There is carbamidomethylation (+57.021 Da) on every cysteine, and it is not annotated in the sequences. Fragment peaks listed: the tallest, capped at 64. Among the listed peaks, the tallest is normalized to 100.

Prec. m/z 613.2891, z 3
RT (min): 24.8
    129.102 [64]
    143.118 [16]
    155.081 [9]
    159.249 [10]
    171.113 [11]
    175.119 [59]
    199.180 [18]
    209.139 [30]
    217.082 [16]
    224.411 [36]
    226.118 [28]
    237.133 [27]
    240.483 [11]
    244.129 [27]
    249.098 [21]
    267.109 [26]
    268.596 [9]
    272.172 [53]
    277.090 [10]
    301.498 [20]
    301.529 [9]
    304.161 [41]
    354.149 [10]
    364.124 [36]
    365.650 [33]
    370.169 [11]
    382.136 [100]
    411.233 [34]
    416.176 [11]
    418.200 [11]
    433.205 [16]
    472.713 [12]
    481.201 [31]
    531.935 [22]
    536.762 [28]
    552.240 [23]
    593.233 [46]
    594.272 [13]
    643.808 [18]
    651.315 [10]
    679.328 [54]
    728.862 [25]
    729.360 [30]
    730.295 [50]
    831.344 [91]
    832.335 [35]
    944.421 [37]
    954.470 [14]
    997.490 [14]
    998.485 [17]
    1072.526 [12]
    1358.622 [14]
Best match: DEHVAVDKITHCEER - 99%
Modifications: only the fixed ones; Calculated mass: 1836.8425 Da; Explained intensity: 69%; Bond coverage: 13 of 14; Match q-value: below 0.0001; Residues the ladder does not order: D1-E2
Peak identities: 175.119: y1, 304.161: y2, 433.205: y3, 593.233: y4, 730.295: y5, 365.650: y5²⁺, 831.344: y6, 416.176: y6²⁺, 944.421: y7, 472.713: y7²⁺, 1072.526: y8, 536.762: y8²⁺, 594.272: y9²⁺, 643.808: y10²⁺, 679.328: y11²⁺, 728.862: y12²⁺, 531.935: y13³⁺, 382.136: b3, 481.201: b4, 552.240: b5, 651.315: b6, 364.124: b3-H2O, 217.082: a2, 143.118: int(VA-CO), 171.113: int(VA), 209.139: int(HV-CO), 237.133: int(HV), 244.129: int(DK), 249.098: int(EH-H2O), 267.109: int(EH), 729.360: y12²⁺ 13C

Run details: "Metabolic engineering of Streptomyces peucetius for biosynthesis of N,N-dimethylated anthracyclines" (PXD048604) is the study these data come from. The sample was obtained from Streptomyces peucetius subsp. caesius. Digestion was done with trypsin. How were the spectra acquired? On Q Exactive HF, using HCD.